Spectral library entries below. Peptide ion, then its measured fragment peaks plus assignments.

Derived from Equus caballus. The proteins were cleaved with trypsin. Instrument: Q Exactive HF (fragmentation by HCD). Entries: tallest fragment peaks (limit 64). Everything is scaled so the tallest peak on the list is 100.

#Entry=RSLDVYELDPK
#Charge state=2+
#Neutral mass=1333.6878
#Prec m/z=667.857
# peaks
1091.541 80% (b9),
1074.514 5% (b9-NH3),
1019.561 4%,
993.539 1%,
976.511 4% (b8),
950.462 2%,
948.513 3%,
886.468 1%,
872.500 1%,
863.431 12% (b7),
836.422 4%,
835.428 1%,
830.442 2%,
744.438 1%,
734.385 3% (b6),
659.346 2% (precursor-NH3²⁺),
649.407 13%,
639.422 7%,
621.410 2%,
571.323 3% (b5),
560.315 2%,
554.335 5%,
539.359 3%,
508.201 2%,
472.255 9% (b4),
441.248 2%,
412.256 3%,
384.263 2%,
378.169 2% (int. DVY),
369.253 6%,
359.193 2% (y3),
359.030 2%,
331.200 1%,
311.173 3%,
299.173 7%,
279.098 2%,
272.163 1%,
271.178 3%,
256.167 27%,
254.151 1%,
251.105 1%,
244.167 100% (y2),
227.140 1% (y2-NH3),
226.156 13% (y2-H2O),
223.109 2%,
221.104 1%,
215.140 2%,
213.161 2%,
201.125 2% (int. SL),
187.145 2%,
185.166 3%,
175.120 3%,
171.114 2%,
147.114 13% (y1),
143.119 2%,
136.076 6% (immonium Y),
130.087 4% (y1-NH3),
129.103 15% (y1-H2O),
121.277 3%,
120.082 5%,
110.072 6%,
102.056 3% (immonium E),
101.108 3% (immonium K),
101.072 3%
Confidence: 0.99

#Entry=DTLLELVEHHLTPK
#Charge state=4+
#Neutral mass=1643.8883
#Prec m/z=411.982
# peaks
960.530 12% (y8),
941.482 10%,
861.467 19% (y7),
858.448 9%,
812.446 6%,
732.420 22% (y6),
717.369 8%,
699.354 8%,
658.369 8% (y11²⁺),
618.302 9%,
616.324 13%,
601.833 17% (y10²⁺),
600.289 6%,
595.359 23% (y5),
592.824 15% (y10-H2O²⁺),
554.283 8% (b5-H2O),
537.311 23% (y9²⁺),
480.769 33% (y8²⁺),
471.761 8% (y8-H2O²⁺),
471.249 11% (int. ELVE),
458.299 9% (y4),
443.251 9% (b4),
440.289 7% (y4-H2O),
431.235 23% (y7²⁺),
422.229 21% (y7-H2O²⁺),
395.888 9%,
386.158 8%,
366.714 34% (y6²⁺),
356.219 10% (int. LLE),
352.200 13% (int. HLT),
345.215 24% (y3),
330.168 27% (b3),
312.157 52% (b3-H2O),
284.161 14%,
275.126 8% (int. HH),
267.109 11% (int. EH),
251.152 6% (int. HL),
249.099 9% (int. EH-H2O),
244.167 100% (y2),
243.136 34% (int. LE),
229.119 7% (int. VE),
227.178 16% (int. LL),
226.157 27% (y2-H2O),
225.124 9% (int. LE-H2O),
217.083 30% (b2),
215.140 45% (int. TL),
201.124 11% (int. VE-CO),
199.181 43% (int. LL-CO),
199.072 16% (b2-H2O),
197.129 14% (int. TL-H2O),
189.088 62% (a2),
187.145 23% (int. TL-CO),
185.166 19%,
171.077 10%,
170.093 6%,
147.113 23% (y1),
144.066 82%,
136.076 8%,
130.087 12% (y1-NH3),
130.051 10%,
129.103 29% (y1-H2O),
129.067 10%,
126.056 19%,
120.082 12%
Confidence: 0.99

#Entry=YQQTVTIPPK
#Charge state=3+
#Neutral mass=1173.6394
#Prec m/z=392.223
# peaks
703.342 2% (b6-H2O),
602.294 2% (b5-H2O),
555.354 6% (y5),
522.248 2%,
521.238 10% (b4),
517.288 2%,
503.227 9% (b4-H2O),
454.307 3% (y4),
420.189 7% (b3),
412.223 2%,
394.209 2%,
341.220 100% (y3),
341.144 2%,
340.164 2%,
327.204 4%,
323.210 4% (y3-H2O),
299.210 2%,
292.130 15% (b2),
287.654 4%,
275.104 3% (b2-NH3),
260.630 2%,
257.124 3% (int. QQ),
252.117 5%,
247.126 3%,
244.167 36% (y2),
243.604 2%,
238.611 5%,
238.120 3%,
230.118 4%,
228.135 3%,
226.157 5% (y2-H2O),
215.140 5% (int. TI),
213.125 3%,
212.104 5%,
211.144 3% (int. IP),
199.145 3%,
195.114 3% (int. PP),
187.145 15% (int. TI-CO),
186.088 2%,
185.093 2%,
183.150 3% (int. IP-CO),
181.098 6%,
175.120 5%,
173.129 2%,
171.150 5%,
171.113 7% (y3²⁺),
158.093 2%,
156.077 4%,
149.024 2%,
147.113 14% (y1),
147.045 2%,
143.119 5%,
136.076 27% (immonium Y),
130.087 5% (y1-NH3),
129.103 12% (y1-H2O),
126.055 3%,
120.082 9%,
110.072 10%,
102.055 3%,
101.072 8% (immonium Q),
87.056 3%,
86.097 62% (immonium L/I),
84.082 10% (immonium K-NH3),
84.045 6% (immonium Q-NH3)
Confidence: 0.99